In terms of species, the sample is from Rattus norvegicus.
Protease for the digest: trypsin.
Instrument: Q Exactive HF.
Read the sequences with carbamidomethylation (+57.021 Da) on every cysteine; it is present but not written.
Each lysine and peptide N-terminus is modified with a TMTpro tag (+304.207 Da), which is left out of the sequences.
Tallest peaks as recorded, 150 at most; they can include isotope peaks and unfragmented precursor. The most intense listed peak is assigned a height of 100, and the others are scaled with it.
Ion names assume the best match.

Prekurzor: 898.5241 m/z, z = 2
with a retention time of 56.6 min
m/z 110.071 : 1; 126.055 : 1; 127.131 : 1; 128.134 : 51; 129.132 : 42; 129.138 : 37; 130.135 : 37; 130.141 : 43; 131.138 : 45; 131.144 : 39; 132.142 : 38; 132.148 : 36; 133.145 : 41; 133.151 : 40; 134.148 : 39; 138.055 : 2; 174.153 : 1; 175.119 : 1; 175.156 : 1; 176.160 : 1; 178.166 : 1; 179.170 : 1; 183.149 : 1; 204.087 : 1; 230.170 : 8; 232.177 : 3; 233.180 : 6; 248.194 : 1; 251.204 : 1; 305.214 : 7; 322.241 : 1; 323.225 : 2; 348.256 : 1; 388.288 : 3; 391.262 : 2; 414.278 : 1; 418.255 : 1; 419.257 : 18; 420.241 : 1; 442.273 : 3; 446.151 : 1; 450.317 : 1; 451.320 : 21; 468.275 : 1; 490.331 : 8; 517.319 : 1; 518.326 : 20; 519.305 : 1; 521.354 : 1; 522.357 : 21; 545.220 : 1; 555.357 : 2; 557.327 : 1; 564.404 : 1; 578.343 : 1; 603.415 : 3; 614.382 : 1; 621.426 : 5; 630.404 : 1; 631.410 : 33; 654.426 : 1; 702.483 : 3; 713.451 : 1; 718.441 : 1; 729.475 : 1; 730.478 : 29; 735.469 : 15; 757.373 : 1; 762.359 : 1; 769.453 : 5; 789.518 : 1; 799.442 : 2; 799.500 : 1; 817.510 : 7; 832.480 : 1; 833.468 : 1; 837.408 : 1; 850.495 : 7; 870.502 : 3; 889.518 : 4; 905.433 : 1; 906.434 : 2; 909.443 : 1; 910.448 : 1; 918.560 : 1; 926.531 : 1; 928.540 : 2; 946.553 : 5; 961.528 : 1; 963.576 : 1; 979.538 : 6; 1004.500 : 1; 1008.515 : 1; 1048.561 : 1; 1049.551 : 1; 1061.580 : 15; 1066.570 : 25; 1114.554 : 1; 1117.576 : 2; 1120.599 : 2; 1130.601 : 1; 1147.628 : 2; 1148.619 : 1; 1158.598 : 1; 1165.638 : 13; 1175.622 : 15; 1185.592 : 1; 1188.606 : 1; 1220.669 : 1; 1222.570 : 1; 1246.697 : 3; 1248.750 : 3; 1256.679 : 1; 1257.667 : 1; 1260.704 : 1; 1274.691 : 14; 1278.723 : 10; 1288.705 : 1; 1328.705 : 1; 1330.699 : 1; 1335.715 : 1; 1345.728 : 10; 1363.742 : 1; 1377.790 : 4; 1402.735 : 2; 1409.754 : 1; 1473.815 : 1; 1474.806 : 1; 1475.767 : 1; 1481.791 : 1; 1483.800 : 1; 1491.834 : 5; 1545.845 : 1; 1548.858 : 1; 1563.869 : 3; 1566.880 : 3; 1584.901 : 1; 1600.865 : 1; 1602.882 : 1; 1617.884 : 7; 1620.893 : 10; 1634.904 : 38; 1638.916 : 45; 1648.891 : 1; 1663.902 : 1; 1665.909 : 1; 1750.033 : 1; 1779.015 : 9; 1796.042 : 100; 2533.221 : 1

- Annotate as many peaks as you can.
  tag reporter (127.13), tag reporter (128.13), tag reporter (129.13), tag reporter (129.14), tag reporter (130.14), tag reporter (130.14), tag reporter (131.14), tag reporter (131.14), tag reporter (132.14), tag reporter (132.15), tag reporter (133.15), tag reporter (133.15), tag reporter (134.15), intact tag (305.21), a1 (391.26), b1 (419.26), internal SEDN (446.15), y1 (451.32), a2 (490.33), b2 (518.33), y2 (522.36), a3 (603.42), b3-17 (614.38), y3 (621.43), b3 (631.41), a4 (702.48), b4-17 (713.45), y4-17 (718.44), b4 (730.48), y4 (735.47), a5 (789.52), b5-18 (799.50), b5 (817.51), y5-18 (832.48), y5-17 (833.47), y5 (850.50), prec-18^2 (889.52), a6 (918.56), b6-18 (928.54), b6 (946.55), y6-18 (961.53), y6 (979.54), y7-18 (1048.56), y7-17 (1049.55), b7 (1061.58), y7 (1066.57), y8-18 (1147.63), b8-17 (1158.60), y8 (1165.64), b8 (1175.62), a9 (1246.70), b9-18 (1256.68), b9-17 (1257.67), y9-18 (1260.70), b9 (1274.69), y9 (1278.72), b10-17 (1328.71), b10 (1345.73), y10 (1377.79), prec (1796.04)

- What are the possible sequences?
  NVLVSEDNVAK (prob. 99%)

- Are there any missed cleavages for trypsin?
  The peptide contains none.